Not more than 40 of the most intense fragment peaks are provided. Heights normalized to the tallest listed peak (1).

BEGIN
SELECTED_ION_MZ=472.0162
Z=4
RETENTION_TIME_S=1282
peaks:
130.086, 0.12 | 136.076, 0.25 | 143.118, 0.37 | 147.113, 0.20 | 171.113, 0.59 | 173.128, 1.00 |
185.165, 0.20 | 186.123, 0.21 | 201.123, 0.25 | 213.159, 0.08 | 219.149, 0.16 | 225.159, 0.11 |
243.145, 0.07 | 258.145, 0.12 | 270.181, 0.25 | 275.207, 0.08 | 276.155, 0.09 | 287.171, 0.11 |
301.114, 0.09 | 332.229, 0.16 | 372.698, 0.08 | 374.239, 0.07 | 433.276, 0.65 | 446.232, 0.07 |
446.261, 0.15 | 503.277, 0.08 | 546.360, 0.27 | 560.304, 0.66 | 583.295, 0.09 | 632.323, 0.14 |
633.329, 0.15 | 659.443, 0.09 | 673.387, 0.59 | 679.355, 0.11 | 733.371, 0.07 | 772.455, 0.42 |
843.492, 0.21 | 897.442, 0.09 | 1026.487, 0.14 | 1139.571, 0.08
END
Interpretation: GQATEIQIAAENILK[Carbamidomethyl]TK [0.30]
Precursor neutral mass: 1884.036 Da
Annotated peaks: 130.09 -> y1-NH3 | 147.11 -> y1 | 433.28 -> y3 | 546.36 -> y4 | 659.44 -> y5

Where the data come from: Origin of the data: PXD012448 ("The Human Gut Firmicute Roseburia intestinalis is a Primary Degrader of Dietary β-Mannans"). The specimen is from Roseburia intestinalis L1-82. The study asks how the gut Firmicute Roseburia intestinalis degrades dietary β-mannans. Cultures grown on YCFA with glucose or acetylated galactoglucomannan (AcGGM) as sole carbon source were compared by label-free proteomics of gel-fractionated proteins. Sample details: strain: L1-82; genome: PRJNA30005; medium: YCFA with 0.5% glucose; time: mid-exponential phase. Digestion enzyme: trypsin. Peptides were fragmented with HCD and the spectra were recorded on Q Exactive.